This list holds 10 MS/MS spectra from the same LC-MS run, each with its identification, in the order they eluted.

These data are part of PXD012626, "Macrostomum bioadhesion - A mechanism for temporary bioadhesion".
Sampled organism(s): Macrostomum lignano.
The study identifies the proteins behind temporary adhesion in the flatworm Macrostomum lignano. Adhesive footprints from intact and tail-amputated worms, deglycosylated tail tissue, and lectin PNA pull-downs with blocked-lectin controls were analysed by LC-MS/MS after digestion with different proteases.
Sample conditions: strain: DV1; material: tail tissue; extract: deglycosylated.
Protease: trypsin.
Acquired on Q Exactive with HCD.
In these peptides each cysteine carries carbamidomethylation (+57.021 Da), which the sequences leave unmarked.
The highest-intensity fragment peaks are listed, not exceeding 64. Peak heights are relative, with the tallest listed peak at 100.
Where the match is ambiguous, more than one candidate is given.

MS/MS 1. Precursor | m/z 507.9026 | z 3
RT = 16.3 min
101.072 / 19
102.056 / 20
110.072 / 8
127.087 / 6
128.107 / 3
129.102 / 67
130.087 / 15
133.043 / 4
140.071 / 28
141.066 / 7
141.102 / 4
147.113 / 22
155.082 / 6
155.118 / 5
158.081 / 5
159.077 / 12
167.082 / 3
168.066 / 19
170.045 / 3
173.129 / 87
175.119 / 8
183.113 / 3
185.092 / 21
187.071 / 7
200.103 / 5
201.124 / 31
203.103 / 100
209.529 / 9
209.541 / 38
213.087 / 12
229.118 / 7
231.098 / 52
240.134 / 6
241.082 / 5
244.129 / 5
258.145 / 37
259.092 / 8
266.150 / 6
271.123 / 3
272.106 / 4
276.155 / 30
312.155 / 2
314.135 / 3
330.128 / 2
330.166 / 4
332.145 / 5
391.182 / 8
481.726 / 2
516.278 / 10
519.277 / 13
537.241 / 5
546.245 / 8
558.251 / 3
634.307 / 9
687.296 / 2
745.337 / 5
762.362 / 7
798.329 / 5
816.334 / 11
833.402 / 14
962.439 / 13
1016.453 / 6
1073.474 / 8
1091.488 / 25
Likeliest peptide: TETVEEAQDKDEK [0.99]
Order taken from the database: T1-E2
What each peak is: y1 +K at 147.113 | y2 +E at 276.155 | y3 +D at 391.182 | y4 +K at 519.277 | y5 +D at 634.307 | y6 +Q at 762.362 | y7 +A at 833.402 | y8 +E at 962.439 | y8 2+ at 481.726 | y9 +E at 1091.488 | y9 2+ at 546.245 | b2 +TE at 231.098 | b3 +T at 332.145 | y1-H2O at 129.102 | y1-NH3 at 130.087 | y2-H2O at 258.145 | y6-NH3 at 745.337 | y9-H2O at 1073.474 | y9-H2O 2+ at 537.241 | b2-H2O at 213.087 | b3-H2O at 314.135 | a2 at 203.103 | int(TV-CO) at 173.129 | int(TV-H2O) at 183.113 | int(AQ) at 200.103 | int(TV) at 201.124 | int(VE) at 229.118 | int(EE-H2O) at 241.082 | int(DK) at 244.129 | int(EE) at 259.092 | int(ETV-H2O) at 312.155 | int(EEA) at 330.128 | int(ETV) at 330.166 | imm. Q at 101.072 | imm. E at 102.056

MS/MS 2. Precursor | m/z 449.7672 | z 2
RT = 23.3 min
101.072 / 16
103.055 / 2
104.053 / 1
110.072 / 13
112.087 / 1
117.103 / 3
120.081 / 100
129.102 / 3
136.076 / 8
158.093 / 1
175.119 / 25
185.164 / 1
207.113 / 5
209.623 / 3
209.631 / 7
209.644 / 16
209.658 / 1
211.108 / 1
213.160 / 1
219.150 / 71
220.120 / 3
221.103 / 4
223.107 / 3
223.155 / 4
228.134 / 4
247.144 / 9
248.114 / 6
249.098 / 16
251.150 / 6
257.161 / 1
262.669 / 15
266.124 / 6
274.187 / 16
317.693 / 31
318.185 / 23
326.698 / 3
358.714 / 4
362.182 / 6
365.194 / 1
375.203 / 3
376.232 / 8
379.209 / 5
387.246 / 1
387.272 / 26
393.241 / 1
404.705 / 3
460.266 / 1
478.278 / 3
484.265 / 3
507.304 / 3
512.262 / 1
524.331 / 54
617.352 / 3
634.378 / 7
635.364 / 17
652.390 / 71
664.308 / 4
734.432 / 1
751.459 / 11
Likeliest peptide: FVQHIVR [0.99]
Order taken from the database: none
What each peak is: y1 +R at 175.119 | y2 +V at 274.187 | y3 +I at 387.272 | y4 +H at 524.331 | y4 2+ at 262.669 | y5 +Q at 652.390 | y5 2+ at 326.698 | y6 +V at 751.459 | y6 2+ at 376.232 | b2 +FV at 247.144 | b3 +Q at 375.203 | b4 +H at 512.262 | y1-NH3 at 158.093 | y2-NH3 at 257.161 | y4-NH3 at 507.304 | y5-NH3 at 635.364 | y5-NH3 2+ at 318.185 | y6-NH3 at 734.432 | a2 at 219.150 | a4 at 484.265 | int(IV-CO) at 185.164 | int(IV) at 213.160 | int(HI-CO) at 223.155 | int(VQ) at 228.134 | int(HI) at 251.150 | int(QH) at 266.124 | int(VQH) at 365.194 | int(QHI) at 379.209 | int(VQHI) at 478.278 | imm. Q at 101.072 | imm. H at 110.072 | imm. R-NH3 at 112.087 | imm. F at 120.081

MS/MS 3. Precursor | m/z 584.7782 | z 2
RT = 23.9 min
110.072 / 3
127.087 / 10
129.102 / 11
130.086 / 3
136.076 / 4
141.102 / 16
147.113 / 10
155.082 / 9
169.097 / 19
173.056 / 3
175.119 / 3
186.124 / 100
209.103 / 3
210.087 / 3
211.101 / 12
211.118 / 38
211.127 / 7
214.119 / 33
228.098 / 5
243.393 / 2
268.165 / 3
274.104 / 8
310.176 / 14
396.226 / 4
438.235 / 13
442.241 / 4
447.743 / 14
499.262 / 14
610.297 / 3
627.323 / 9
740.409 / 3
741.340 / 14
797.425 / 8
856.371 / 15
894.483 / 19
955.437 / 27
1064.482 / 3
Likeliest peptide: NVVDSSEGAYK [0.99]
Order taken from the database: N1-V2, S5-E7, G8-A9
What each peak is: y1 +K at 147.113 | y2 +Y at 310.176 | y4 +GA at 438.235 | y7 +SSE at 741.340 | y8 +D at 856.371 | y9 +V at 955.437 | b2 +NV at 214.119 | y1-H2O at 129.102 | y1-NH3 at 130.086 | a2 at 186.124 | int(SEG) at 274.104 | imm. Y at 136.076

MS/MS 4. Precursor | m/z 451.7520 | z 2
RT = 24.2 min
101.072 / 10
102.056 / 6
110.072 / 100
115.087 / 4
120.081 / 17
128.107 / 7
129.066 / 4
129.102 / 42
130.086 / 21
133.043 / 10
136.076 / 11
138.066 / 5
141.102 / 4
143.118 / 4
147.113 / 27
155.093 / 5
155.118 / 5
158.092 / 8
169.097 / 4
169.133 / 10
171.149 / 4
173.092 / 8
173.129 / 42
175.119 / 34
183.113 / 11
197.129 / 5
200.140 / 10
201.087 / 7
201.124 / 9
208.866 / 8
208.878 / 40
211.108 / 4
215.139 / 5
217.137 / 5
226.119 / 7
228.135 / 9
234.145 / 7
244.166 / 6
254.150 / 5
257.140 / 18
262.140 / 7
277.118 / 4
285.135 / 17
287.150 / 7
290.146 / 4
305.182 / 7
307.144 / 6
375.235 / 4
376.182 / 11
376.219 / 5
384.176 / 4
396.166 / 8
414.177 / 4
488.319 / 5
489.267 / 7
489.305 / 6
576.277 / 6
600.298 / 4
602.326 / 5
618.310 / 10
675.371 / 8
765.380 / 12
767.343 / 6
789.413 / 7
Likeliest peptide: LNADLAASK [0.99]
Order taken from the database: A3-D4
What each peak is: y1 +K at 147.113 | y2 +S at 234.145 | y3 +A at 305.182 | y4 +A at 376.219 | y5 +L at 489.305 | y7 +AD at 675.371 | y8 +N at 789.413 | b2 +LN at 228.135 | y1-H2O at 129.102 | y1-NH3 at 130.086 | b2-NH3 at 211.108 | a2 at 200.140
Probably co-isolated: HFELGGDK, 2+, precursor 451.72. Ions: y2 at 262.140 | b2 at 285.135 | y4 at 376.182 | b3 at 414.177 | y5 at 489.267 | y6 at 618.310 | y7 at 765.380

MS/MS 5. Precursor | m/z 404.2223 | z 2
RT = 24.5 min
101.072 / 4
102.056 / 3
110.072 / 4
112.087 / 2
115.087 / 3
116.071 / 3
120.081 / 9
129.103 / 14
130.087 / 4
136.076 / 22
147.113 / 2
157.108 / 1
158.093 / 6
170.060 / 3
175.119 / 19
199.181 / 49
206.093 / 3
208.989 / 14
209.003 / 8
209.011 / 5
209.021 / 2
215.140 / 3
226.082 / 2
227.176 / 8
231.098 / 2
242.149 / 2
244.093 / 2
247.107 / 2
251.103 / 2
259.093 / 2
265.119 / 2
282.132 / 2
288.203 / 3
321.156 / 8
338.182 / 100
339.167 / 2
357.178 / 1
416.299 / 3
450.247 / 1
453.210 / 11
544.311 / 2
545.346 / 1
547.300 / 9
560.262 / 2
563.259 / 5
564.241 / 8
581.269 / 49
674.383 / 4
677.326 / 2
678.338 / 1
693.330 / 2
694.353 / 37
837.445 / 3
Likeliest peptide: LLDAGYR [0.85]
Order taken from the database: D3-G5
What each peak is: y1 +R at 175.119 | y2 +Y at 338.182 | y5 +DAG at 581.269 | y6 +L at 694.353 | b2 +LL at 227.176 | y1-H2O at 157.108 | y1-NH3 at 158.093 | y2-NH3 at 321.156 | y5-H2O at 563.259 | y5-NH3 at 564.241 | y5-H2O 2+ at 282.132 | y6-NH3 at 677.326 | y6-NH3 2+ at 339.167 | a2 at 199.181 | int(DAG) at 244.093 | int(LDAG) at 357.178 | imm. R-NH3 at 112.087 | imm. Y at 136.076

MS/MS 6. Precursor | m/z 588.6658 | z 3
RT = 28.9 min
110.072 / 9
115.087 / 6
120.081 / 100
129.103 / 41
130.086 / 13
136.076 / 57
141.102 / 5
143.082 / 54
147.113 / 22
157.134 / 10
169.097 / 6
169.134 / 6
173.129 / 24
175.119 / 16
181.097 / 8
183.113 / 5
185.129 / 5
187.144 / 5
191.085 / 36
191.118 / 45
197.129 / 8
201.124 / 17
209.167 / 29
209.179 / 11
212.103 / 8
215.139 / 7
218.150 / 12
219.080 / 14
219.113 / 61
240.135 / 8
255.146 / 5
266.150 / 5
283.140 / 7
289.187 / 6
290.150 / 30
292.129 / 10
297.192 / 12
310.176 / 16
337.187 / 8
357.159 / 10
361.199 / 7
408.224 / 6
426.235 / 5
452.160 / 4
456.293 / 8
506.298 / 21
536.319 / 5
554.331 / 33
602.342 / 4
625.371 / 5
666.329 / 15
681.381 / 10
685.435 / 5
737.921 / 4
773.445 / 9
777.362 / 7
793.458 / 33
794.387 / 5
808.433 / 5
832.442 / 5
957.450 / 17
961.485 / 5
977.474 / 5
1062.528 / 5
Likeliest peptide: FAALSAGGPAKPAAPPAAAK [0.99]
Order taken from the database: F1-A2, S5-A6, G7-K11, P12-A13, P15-A17
What each peak is: y1 +K at 147.113 | y2 +A at 218.150 | y3 +A at 289.187 | y6 +PPA at 554.331 | y7 +A at 625.371 | y9 +PA at 793.458 | y14 2+ at 602.342 | y16 2+ +SA at 681.381 | y17 2+ +L at 737.921 | y18 2+ +A at 773.445 | b2 +FA at 219.113 | b3 +A at 290.150 | y1-H2O at 129.103 | y1-NH3 at 130.086 | y2-NH3 at 201.124 | a2 at 191.118 | int(AA-CO) at 115.087 | int(PA-CO) at 141.102 | int(AA) at 143.082 | int(AL-CO) at 157.134 | int(PA) at 169.097 | int(AL) at 185.129 | int(GGP) at 212.103 | int(PAA) at 240.135 | int(APP) at 266.150 | int(AGGP) at 283.140 | int(PAK) at 297.192 | int(PAAP) at 337.187 | int(PPAAA) at 408.224 | int(PAKPAA) at 536.319 | imm. F at 120.081

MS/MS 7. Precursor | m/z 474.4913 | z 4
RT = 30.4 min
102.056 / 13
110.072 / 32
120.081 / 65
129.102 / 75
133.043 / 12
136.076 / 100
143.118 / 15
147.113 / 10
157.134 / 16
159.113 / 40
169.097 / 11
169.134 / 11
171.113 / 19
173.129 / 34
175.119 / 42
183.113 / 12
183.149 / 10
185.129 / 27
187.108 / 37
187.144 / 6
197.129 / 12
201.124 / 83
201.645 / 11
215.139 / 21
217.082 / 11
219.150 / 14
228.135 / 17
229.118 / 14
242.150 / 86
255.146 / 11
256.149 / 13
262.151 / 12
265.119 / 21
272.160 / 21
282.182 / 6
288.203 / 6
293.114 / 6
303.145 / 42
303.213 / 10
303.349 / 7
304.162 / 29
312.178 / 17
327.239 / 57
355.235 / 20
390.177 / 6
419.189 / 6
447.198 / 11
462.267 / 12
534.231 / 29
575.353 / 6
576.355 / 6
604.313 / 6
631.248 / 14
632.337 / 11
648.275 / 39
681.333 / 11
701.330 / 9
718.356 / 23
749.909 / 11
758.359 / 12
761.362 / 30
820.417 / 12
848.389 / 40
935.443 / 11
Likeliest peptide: YELKPSELDSTDDVKR [0.99]
Order taken from the database: Y1-E2, L3-K4, P5-L8, S10-T11
What each peak is: y1 +R at 175.119 | y2 +K at 303.213 | y3 2+ +V at 201.645 | y5 +DD at 632.337 | y7 +ST at 820.417 | y8 +D at 935.443 | y12 2+ at 681.333 | b2 +YE at 293.114 | a2 at 265.119 | imm. E at 102.056 | imm. Y at 136.076

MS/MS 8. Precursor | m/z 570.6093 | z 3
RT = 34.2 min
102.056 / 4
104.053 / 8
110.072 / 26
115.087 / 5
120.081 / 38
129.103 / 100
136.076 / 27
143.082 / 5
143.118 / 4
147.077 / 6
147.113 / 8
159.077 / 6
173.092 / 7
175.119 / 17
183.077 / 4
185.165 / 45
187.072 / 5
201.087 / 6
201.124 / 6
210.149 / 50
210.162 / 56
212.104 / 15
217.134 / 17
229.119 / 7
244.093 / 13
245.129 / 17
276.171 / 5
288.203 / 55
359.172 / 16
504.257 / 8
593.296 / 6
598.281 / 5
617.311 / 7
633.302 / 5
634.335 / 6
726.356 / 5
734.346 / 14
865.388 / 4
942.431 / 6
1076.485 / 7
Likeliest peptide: KFPFNPNMTEGHYK [0.99]
Order taken from the database: K1-F2, P3-N5, P6-N7, G11-Y13
What each peak is: y1 +K at 147.113 | y4 +GHY at 504.257 | y5 +E at 633.302 | y6 +T at 734.346 | y7 +M at 865.388 | y9 +PN at 1076.485 | b2 +KF at 276.171 | b5 +PFN at 634.335 | y1-H2O at 129.103 | y2-NH3 2+ at 147.077 | b5-NH3 at 617.311 | int(PFN) at 359.172 | imm. E at 102.056 | imm. M at 104.053 | imm. H at 110.072 | imm. F at 120.081 | imm. Y at 136.076

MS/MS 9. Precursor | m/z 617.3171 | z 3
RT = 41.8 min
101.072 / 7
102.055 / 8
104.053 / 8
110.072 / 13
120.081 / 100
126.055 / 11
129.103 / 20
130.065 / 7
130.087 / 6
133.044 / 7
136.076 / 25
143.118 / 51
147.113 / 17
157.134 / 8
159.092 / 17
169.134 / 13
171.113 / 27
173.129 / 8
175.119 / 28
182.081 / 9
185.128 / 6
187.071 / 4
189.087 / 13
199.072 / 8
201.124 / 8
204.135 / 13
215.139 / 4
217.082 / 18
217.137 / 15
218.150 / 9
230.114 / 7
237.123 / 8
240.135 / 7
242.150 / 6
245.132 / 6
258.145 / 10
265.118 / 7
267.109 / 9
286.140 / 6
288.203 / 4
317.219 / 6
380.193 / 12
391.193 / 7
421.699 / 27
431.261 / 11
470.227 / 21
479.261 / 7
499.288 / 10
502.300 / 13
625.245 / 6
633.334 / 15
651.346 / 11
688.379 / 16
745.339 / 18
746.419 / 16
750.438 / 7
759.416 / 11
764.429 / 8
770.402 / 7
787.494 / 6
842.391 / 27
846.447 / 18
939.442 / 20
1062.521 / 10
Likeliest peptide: EHLVATLFPPPDEGEAK [0.99]
Order taken from the database: E1-H2, A5-T6, P11-E15
What each peak is: y1 +K at 147.113 | y2 +A at 218.150 | y7 at 745.339 | y8 +P at 842.391 | y8 2+ at 421.699 | y9 +P at 939.442 | y9 2+ at 470.227 | b2 +EH at 267.109 | b3 +L at 380.193 | b4 +V at 479.261 | b4 2+ at 240.135 | b6 +AT at 651.346 | b7 +L at 764.429 | y1-H2O at 129.103 | y1-NH3 at 130.087 | y2-NH3 at 201.124 | b6-H2O at 633.334 | b7-H2O at 746.419 | a1 at 102.055 | int(VA-CO) at 143.118 | int(VA) at 171.113 | int(EG) at 187.071 | int(TL) at 215.139 | int(PPDEGE) at 625.245 | imm. H at 110.072 | imm. F at 120.081

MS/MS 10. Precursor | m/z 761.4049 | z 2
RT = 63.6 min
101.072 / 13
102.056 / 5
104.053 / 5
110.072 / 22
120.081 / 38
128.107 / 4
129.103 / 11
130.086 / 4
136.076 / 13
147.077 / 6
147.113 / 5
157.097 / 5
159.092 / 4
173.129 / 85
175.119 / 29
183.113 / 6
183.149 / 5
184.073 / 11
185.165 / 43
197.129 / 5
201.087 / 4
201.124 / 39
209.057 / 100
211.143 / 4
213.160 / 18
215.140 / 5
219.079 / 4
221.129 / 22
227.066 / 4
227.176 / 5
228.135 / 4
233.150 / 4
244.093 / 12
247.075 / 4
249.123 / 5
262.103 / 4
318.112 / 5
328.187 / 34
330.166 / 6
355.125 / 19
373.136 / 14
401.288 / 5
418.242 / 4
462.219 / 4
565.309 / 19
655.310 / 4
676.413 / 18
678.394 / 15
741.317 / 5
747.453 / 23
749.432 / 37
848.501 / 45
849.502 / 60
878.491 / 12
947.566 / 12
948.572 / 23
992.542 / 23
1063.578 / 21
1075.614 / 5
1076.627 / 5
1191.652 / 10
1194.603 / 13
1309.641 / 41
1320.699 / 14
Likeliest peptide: IVDMANMAFQLLR [0.90]
Order taken from the database: I1-V2, F9-Q10
What each peak is: y1 +R at 175.119 | y3 +LL at 401.288 | y5 +FQ at 676.413 | y6 +A at 747.453 | y7 +M at 878.491 | y8 +N at 992.542 | y9 +A at 1063.578 | y10 +M at 1194.603 | y11 +D at 1309.641 | b2 +IV at 213.160 | b3 +D at 328.187 | a2 at 185.165 | int(DMA) at 318.112 | imm. Q at 101.072 | imm. M at 104.053 | imm. F at 120.081